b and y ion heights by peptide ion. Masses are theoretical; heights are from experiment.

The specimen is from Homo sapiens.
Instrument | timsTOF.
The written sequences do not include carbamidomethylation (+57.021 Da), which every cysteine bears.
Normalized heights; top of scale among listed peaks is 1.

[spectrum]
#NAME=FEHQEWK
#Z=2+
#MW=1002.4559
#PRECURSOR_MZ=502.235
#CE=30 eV
mass/charge,rel_int,ion
333.19,0.05,y2
414.18,0.73,b3
462.23,0.38,y3
542.24,0.25,b4
590.29,0.19,y4
671.28,0.65,b5
727.35,1.00,y5
856.39,0.18,y6
857.36,0.24,b6

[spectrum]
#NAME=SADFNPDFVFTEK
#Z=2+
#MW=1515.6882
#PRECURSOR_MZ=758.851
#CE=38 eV
mass/charge,rel_int,ion
274.10,0.71,b3
377.20,0.26,y3
421.17,0.26,b4
524.27,0.37,y4
535.21,0.49,b5
623.34,0.54,y5
632.27,0.33,b6
770.41,0.17,y6
885.44,0.37,y7
982.49,1.00,y8
1096.53,0.27,y9
1243.60,0.75,y10
1358.63,0.32,y11

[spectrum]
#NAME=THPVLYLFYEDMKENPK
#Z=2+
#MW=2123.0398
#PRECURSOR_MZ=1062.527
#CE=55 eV
mass/charge,rel_int,ion
239.11,0.79,b2
358.21,0.64,y3
435.24,0.72,b4
487.25,0.57,y4
548.32,0.56,b5
615.35,1.00,y5
746.39,0.52,y6
861.41,0.87,y7
971.53,0.47,b8
1300.59,0.64,y10
1509.71,0.41,b12

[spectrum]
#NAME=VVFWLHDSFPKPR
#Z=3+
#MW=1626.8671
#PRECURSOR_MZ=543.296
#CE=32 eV
mass/charge,rel_int,ion
249.16,0.69,y4(2+)
272.17,0.41,y2
346.21,0.69,b3
400.27,0.53,y3
492.26,0.92,y8(2+)
492.75,0.61,b8(2+)
497.32,0.49,y4
548.80,0.69,y9(2+)
641.84,0.38,y10(2+)
644.39,0.09,y5
645.38,0.91,b5
715.37,0.66,y11(2+)
731.42,0.51,y6
764.91,1.00,y12(2+)
846.45,0.93,y7
897.46,0.10,b7
983.51,0.89,y8
984.49,0.42,b8
1096.59,0.40,y9

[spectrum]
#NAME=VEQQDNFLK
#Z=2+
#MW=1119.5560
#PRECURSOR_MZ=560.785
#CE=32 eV
mass/charge,rel_int,ion
229.12,0.41,b2
260.20,0.10,y2
407.27,0.59,y3
521.31,1.00,y4
636.34,0.74,y5
764.39,0.82,y6
892.45,0.78,y7
974.46,0.88,b8
1021.49,0.78,y8

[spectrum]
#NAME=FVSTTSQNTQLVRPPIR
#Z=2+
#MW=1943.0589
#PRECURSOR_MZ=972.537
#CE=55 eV
mass/charge,rel_int,ion
482.31,1.00,y4
638.41,0.85,y5
737.48,0.72,y6
751.36,0.25,b7
966.45,0.25,b9
1094.51,0.66,b10
1306.66,0.75,b12

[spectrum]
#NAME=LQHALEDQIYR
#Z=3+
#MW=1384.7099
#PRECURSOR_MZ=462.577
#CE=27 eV
mass/charge,rel_int,ion
338.18,0.82,y2
379.21,1.00,b3
404.20,0.74,b7(2+)
450.25,0.49,b4
451.27,0.98,y3
563.33,0.65,b5
579.32,0.80,y4
692.37,0.81,b6
694.35,0.64,y5
807.40,0.54,b7
823.39,0.77,y6
935.46,0.39,b8
936.48,0.47,y7
1007.52,0.20,y8

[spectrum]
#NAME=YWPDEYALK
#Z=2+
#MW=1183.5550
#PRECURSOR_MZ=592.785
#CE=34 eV
mass/charge,rel_int,ion
260.20,0.13,y2
331.23,0.14,y3
350.15,0.24,b2
494.30,0.32,y4
623.34,0.38,y5
738.37,0.54,y6
835.42,1.00,y7
1021.50,0.11,y8

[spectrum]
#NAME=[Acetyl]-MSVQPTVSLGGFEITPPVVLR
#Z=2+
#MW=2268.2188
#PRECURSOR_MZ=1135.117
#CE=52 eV
mass/charge,rel_int,ion
261.09,0.70,b2
680.45,0.80,y6
686.32,0.42,b6
781.49,0.21,y7
785.39,0.69,b7
894.58,0.85,y8
985.50,1.00,b9
1023.62,0.27,y9
1375.66,0.58,b13